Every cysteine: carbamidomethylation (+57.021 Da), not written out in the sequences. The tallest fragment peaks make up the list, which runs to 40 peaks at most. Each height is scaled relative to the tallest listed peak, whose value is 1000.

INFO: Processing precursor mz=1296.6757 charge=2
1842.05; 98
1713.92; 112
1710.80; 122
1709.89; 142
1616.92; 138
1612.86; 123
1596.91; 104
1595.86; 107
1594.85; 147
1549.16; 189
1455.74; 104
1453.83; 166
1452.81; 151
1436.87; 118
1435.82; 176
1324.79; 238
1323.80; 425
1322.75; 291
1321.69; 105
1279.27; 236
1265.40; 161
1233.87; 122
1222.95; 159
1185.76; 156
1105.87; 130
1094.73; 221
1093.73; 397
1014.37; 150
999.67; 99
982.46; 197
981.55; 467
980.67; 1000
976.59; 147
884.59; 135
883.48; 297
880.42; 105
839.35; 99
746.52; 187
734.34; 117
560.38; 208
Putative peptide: unassigned

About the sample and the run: The biological material was derived from Cutibacterium granulosum DSM 20700. The proteins underwent trypsin digestion. Fragmentation by CID; spectra measured on Orbitrap Fusion Lumos. The fragment scans are low resolution (about ±0.5 m/z).